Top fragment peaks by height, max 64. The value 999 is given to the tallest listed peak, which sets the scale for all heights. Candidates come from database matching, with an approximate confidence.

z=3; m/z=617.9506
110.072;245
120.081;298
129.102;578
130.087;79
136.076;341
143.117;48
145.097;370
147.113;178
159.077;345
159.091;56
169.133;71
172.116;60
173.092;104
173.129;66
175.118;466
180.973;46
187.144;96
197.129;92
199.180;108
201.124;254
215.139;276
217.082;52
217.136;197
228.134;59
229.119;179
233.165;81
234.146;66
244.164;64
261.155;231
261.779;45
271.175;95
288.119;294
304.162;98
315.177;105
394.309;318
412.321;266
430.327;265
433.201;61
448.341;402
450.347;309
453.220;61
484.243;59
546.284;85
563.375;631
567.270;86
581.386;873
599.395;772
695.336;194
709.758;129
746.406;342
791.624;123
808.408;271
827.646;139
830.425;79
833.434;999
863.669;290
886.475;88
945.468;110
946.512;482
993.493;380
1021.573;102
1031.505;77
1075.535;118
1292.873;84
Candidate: TADDIFDEHLQNFMR
Assignment confidence: confident
PTMs: none; Calculated monoisotopic mass: 1850.8257 Da; Error: +2.3 ppm; Bond coverage: 6 of 14; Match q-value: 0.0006; Source protein: Amphiphysin isoform X1 (LOC409851, A0A7M7MKS6); Location: 34-48; Taxon: Apis mellifera; Observed mass: 1850.830 Da; Stretches of unproven order: T1-A2, D4-E8, L10-Q11, N12-M14
Explained peaks: Imm-H 110.072 | Imm-F 120.081 | a2 145.097 | b2 173.092 | y1 175.118 | b3 288.119 | y4 567.270 | y6 808.408 | y7 945.468
Further peaks fit a co-eluting peptide: SAEISSILEER, 2+, precursor 617.32. Ions: b2 159.077 | y2 304.162 | y3 433.201 | y4 546.284 | y6 746.406 | y7 833.434 | y8 946.512

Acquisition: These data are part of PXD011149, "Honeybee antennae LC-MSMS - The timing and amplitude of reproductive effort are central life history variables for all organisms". This one is from Apis mellifera. Peptides were generated by digestion with trypsin. Mass spectrometer used: Q Exactive.